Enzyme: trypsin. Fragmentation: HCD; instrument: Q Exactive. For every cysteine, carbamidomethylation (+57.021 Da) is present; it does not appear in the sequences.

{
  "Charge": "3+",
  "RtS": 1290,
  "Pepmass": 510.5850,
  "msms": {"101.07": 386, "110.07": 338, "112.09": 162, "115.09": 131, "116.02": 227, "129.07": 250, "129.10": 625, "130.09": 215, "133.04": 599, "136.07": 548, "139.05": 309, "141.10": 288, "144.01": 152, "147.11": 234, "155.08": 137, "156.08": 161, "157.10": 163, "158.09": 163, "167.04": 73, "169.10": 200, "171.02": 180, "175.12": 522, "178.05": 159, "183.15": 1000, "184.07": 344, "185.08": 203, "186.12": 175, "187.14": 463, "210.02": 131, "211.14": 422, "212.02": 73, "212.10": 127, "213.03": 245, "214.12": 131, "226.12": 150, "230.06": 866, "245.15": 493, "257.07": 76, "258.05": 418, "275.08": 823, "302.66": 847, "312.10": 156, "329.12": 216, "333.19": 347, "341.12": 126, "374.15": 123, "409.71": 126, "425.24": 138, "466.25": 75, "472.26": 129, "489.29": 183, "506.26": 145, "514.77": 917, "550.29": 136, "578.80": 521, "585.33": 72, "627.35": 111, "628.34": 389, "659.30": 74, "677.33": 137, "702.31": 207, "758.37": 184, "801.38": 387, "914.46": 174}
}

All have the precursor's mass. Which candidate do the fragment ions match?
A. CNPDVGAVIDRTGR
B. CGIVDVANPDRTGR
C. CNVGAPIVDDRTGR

Answer: C
Matched b and y ions: 7 for A, 5 for B and 13 for C.

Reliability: confident
Annotation: y1 at 175.12, y3 at 333.19, y4 at 489.29, y4²⁺ at 245.15, y5²⁺ at 302.66, y7²⁺ at 409.71, y8²⁺ at 466.25, y9²⁺ at 514.77, y10²⁺ at 550.29, y11²⁺ at 578.80, y12²⁺ at 628.34, b2 at 275.08, b3 at 374.15, y1-NH3 at 158.09, y4-NH3 at 472.26, y6-NH3 at 702.31, y7-NH3 at 801.38, y8-NH3 at 914.46, y9-NH3²⁺ at 506.26, b2-H2O at 257.07, b2-NH3 at 258.05, a1 at 133.04, internal GA-CO at 101.07, internal GA at 129.07, internal VG-CO at 129.10, internal AP-CO at 141.10, internal VG at 157.10, internal AP at 169.10, internal PI-CO at 183.15, internal NV-CO at 186.12, internal PI at 211.14, internal NV at 214.12, internal GAP at 226.12, internal PIVD at 425.24, imm R-NH3 at 112.09